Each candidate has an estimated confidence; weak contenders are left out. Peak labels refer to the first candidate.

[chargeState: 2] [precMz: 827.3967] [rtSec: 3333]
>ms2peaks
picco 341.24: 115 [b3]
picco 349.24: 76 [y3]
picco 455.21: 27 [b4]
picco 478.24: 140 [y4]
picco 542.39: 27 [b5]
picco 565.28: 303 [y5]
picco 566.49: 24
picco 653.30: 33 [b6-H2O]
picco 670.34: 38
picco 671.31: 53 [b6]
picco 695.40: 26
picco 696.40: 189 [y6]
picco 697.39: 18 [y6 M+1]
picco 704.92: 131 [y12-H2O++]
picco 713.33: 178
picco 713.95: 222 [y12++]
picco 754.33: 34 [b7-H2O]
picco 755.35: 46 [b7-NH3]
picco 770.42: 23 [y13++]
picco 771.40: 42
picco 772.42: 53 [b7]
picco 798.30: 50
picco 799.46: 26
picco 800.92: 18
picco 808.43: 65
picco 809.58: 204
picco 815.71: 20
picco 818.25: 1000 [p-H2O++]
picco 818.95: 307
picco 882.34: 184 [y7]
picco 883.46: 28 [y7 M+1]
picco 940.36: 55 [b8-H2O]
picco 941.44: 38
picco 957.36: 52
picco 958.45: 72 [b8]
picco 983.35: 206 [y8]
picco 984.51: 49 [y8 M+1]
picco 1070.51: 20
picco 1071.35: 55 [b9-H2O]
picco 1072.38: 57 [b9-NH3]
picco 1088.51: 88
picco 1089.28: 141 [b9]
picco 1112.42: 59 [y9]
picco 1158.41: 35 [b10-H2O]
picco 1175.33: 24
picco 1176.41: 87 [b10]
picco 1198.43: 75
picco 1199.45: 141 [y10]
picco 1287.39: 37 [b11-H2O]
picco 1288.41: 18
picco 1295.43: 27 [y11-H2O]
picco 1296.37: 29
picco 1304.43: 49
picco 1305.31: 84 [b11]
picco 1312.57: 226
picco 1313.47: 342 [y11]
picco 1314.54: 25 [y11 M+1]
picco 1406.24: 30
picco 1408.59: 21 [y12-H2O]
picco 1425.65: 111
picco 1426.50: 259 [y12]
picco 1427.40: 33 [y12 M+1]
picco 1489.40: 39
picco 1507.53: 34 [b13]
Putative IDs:
1) NIINSQ[Deamidated]TWMSETTK (confidence 95%)
Elemental formula: C70H112N18O26S | Precursor mass error: +4.4 ppm | Explained intensity: 72% | Bonds covered: 12 of 13 | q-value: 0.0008 | From protein: Putative endopeptidase (SAMN02745229_03745, A0A1M6EM26) | Species: Butyrivibrio fibrisolvens | Neutral mass: 1652.779 Da | Order not shown by the fragments: none

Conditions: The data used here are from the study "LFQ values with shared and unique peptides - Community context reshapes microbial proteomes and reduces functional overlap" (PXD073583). Conditions of this sample: medium: YCFA medium. The protease used was trypsin. Fragmented using CID. Fragment tolerance: 0.5 m/z.